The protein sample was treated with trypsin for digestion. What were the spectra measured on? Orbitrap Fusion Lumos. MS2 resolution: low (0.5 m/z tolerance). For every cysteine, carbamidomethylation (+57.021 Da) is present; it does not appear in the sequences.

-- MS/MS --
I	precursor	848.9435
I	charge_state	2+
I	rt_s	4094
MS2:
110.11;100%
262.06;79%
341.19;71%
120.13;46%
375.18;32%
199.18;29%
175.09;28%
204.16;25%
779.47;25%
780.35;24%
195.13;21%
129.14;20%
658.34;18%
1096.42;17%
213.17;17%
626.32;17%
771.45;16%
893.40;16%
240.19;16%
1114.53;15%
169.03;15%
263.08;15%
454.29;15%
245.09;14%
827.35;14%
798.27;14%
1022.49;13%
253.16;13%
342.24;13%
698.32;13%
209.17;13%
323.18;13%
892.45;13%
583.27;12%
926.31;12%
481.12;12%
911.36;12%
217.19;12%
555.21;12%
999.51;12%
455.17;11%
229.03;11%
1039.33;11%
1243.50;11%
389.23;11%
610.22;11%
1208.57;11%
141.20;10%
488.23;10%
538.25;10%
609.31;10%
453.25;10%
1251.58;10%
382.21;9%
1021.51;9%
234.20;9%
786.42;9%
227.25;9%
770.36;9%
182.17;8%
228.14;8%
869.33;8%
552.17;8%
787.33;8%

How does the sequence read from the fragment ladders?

The precursor is at m/z 848.9435, its charge is 2+, and its neutral mass is 1695.872 Da.

The y series goes from the C-terminus, and its starting value is water plus a proton (19.018):
y2 204.16: +185.14 = a gap that may be A + N, or G + K/Q (this step gives no order)
y3 341.19: +137.03 = H
y4 454.29: +113.10 = L/I
y6 658.34: +204.05 = a gap that may be F + G, or G + M(+15.99) (this step gives no order)
y7 771.45: +113.11 = L/I
y9 999.51: +228.06 = a gap that may be D + L/I, or E + V, or M + P, or N + N (this step gives no order)
y10 1114.53: +115.02 = D
y11 1251.58: +137.05 = H
Going from the last y ion to the whole peptide (MH+): 445.30 = a stretch that the mass alone does not identify

Reading the b ions from the N-terminus, with a proton (1.007) as the start:
b2 262.06: +261.05 = a gap that may be C(+57.02) + T, or F + N, or M(+15.99) + N (this step gives no order)
b3 375.18: +113.12 = L/I
b5 583.27: +208.09 = a gap that may be A + H (this step gives no order)
b6 698.32: +115.05 = D
b7 827.35: +129.03 = E
b8 926.31: +98.96 = V
b ion 1243.50: +317.19 = a gap that may be M + W (this step gives no order)

Given the precursor mass, the b ion at 375.18 and the y ion at 1251.58 break bonds that are 71.13 apart: A

What the steps support is [gap 261.05]LAHDEVL[gap 204.05]LH[gap 185.14]; they leave the rest open. Mass does not tell L from I, so L stands for either.

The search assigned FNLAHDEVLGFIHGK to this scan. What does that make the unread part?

261.05 Da is FN, whose residues add up to 261.111.
204.05 Da is GF, whose residues add up to 204.090.
185.14 Da is GK, whose residues add up to 185.116.
Total: 1695.873 Da calculated, 1695.872 Da from the precursor.

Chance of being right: 99%
Annotation: 204.16 y2+, 341.19 y3+, 454.29 y4+, 658.34 y6+, 771.45 y7+, 999.51 y9+, 1114.53 y10+, 1251.58 y11+, 626.32 y11++, 262.06 b2+, 375.18 b3+, 583.27 b5+, 698.32 b6+, 827.35 b7+, 926.31 b8+, 1243.50 b11+, 129.14 y1-H2O+, 323.18 y3-H2O+, 245.09 b2-NH3+, 1021.51 b9-H2O+, 1022.49 b9-NH3+, 234.20 a2+, 555.21 a5+, 110.11 H immonium